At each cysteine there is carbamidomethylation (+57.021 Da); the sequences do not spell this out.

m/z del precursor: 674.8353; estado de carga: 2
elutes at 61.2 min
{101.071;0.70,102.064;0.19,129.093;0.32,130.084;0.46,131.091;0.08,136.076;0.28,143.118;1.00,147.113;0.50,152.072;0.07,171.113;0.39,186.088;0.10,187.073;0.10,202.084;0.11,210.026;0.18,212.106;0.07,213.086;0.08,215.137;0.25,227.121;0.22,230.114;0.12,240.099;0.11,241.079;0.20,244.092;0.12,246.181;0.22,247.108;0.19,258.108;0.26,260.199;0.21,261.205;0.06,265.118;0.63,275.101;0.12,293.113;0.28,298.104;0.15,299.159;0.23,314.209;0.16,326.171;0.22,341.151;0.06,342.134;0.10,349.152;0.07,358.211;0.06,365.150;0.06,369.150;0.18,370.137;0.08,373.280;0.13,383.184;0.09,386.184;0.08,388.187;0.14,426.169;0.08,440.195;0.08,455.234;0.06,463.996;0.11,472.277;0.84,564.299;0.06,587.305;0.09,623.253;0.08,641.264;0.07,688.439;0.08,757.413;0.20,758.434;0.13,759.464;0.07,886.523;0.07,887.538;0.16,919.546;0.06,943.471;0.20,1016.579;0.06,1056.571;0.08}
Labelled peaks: 130.084 (y1-NH3), 136.076 (Imm-Y), 147.113 (y1), 244.092 (internal-GEG), 246.181 (y2), 265.118 (a2), 275.101 (b2-H2O), 293.113 (b2), 326.171 (internal-IDP), 388.187 (b3-H2O), 472.277 (y4), 587.305 (y5), 757.413 (y7), 943.471 (y9), 1056.571 (y10)
ID: EYLGEGIDPEVK
Match probability: 0.99
Alternative assignments: none
Elemental formula: C60H93N13O22
Explained intensity: 36%
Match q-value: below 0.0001
Organism: Streptococcus pneumoniae
Precursor neutral mass: 1347.656 Da

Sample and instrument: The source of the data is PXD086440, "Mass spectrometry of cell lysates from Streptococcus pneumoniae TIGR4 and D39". The study covers Streptococcus pneumoniae TIGR4 and Streptococcus pneumoniae D39. Recorded for this sample: strain: TIGR4; genotype: wild type; material: cell lysate; extract: size-exclusion fractions 4-5, >10 kDa, SDS-PAGE band. Proteolytic enzyme: trypsin. The spectra were recorded on Q Exactive HF.